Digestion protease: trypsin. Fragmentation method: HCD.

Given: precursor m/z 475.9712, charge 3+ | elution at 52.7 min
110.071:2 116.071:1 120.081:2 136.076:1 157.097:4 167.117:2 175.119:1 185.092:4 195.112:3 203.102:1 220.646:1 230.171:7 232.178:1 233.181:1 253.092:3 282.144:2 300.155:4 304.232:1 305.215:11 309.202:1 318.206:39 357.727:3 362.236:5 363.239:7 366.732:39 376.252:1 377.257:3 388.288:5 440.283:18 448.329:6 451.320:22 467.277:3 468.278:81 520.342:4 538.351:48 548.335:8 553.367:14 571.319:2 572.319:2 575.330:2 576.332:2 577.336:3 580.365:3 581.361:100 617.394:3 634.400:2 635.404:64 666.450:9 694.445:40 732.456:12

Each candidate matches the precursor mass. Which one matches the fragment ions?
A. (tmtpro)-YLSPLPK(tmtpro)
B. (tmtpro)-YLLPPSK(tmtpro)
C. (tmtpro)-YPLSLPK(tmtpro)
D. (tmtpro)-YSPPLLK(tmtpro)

(B)
b and y ion matches: 3 for A, 9 for B, 2 for C and 2 for D.

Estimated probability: 0.98
Fragment annotation: 451.320 -> y1, 538.351 -> y2, 635.404 -> y3, 318.206 -> y3++, 732.456 -> y4, 366.732 -> y4++, 468.278 -> b1, 581.361 -> b2, 694.445 -> b3, 520.342 -> y2-H2O, 617.394 -> y3-H2O, 309.202 -> y3-H2O++, 357.727 -> y4-H2O++, 440.283 -> a1, 553.367 -> a2, 666.450 -> a3, 157.097 -> internal-PS-CO, 167.117 -> internal-PP-CO, 185.092 -> internal-PS, 195.112 -> internal-PP, 282.144 -> internal-PPS, 136.076 -> Imm-Y, 305.215 -> cleaved tag